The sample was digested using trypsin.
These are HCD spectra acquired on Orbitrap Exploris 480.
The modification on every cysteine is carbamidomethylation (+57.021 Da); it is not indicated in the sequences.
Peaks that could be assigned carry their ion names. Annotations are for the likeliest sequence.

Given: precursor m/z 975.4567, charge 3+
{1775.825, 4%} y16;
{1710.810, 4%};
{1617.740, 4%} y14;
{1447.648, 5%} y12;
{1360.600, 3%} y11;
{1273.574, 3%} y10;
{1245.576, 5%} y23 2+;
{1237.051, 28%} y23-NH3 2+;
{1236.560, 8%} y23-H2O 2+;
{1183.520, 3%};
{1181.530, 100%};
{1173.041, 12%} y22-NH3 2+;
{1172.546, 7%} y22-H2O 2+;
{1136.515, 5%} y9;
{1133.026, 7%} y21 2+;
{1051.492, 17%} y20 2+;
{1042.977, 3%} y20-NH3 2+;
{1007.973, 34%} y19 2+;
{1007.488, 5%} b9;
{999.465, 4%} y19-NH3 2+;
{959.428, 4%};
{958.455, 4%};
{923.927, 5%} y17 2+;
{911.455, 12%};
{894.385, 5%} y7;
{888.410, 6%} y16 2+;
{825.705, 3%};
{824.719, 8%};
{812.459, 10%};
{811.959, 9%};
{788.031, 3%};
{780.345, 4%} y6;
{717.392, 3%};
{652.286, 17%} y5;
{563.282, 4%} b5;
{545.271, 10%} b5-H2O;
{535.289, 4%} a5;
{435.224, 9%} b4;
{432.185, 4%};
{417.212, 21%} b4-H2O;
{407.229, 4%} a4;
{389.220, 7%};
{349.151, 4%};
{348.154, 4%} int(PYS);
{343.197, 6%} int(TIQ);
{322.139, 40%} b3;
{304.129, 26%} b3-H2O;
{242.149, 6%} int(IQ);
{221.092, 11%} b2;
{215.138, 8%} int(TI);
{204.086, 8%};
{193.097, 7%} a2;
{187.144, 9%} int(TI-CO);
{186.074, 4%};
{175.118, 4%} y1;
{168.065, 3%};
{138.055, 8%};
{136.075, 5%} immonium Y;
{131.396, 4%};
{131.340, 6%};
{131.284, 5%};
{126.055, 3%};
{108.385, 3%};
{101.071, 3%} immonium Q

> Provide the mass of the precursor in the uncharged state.
With 1.00728 as the proton mass, (m/z − 1.00728) × 3 = 2923.348 Da.

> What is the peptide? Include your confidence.
GYTIQPYSPAAGTGLSSHELNQPGCYR (confidence 0.99)

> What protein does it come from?
Isoleucine--tRNA ligase (ileS, Q8A9K9, Bacteroides thetaiotaomicron), residues 177 to 203 (not unique: other genes encoding it, 2).

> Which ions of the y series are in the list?
y1, y5, y6, y7, y9, y10, y11, y12, y14, y16, y17, y19, y20, y21 and y23.

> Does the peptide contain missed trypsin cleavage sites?
No missed sites.